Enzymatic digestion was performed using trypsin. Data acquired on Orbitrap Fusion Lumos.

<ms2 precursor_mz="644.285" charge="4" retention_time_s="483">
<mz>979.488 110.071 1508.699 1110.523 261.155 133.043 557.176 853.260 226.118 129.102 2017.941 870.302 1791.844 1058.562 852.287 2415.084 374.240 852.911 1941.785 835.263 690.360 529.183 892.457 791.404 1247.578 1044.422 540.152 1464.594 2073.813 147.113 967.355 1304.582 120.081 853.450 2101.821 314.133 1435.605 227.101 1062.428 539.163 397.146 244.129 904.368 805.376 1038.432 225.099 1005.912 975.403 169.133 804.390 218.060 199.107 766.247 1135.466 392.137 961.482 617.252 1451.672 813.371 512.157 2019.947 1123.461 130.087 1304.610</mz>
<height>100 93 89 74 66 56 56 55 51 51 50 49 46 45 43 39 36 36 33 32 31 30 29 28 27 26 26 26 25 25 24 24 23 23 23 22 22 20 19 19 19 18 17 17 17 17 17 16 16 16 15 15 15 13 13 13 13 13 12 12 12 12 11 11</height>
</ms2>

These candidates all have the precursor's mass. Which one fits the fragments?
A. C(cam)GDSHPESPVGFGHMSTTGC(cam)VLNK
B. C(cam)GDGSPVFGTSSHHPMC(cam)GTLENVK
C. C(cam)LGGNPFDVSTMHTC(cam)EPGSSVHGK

Best fit: A
Matched b and y fragment ions: 26 for A, 3 for B and 2 for C.

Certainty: very high
Assigned peaks: 110.071 H immonium, 120.081 F immonium, 129.102 y1-H2O, 130.087 y1-NH3, 133.043 a1, 147.113 y1, 199.107 internal PE-CO, 218.060 b2, 225.099 internal SH, 227.101 internal PE, 244.129 y2-NH3, 261.155 y2, 314.133 internal PES, 374.240 y3, 392.137 b7++, 397.146 internal GDSH, 529.183 a5, 539.163 b5-H2O, 557.176 b5, 690.360 y6, 791.404 y7, 804.390 y15++, 805.376 y23+++, 852.287 b8-H2O, 852.911 y16++, 870.302 b8, 892.457 y8, 961.482 y9-H2O, 967.355 b9, 979.488 y9, 1110.523 y10, 1123.461 b11, 1247.578 y11, 1304.610 y12, 1451.672 y13, 1464.594 b14, 1508.699 y14, 1791.844 y17, 1941.785 b19, 2017.941 y19, 2073.813 a20, 2101.821 b20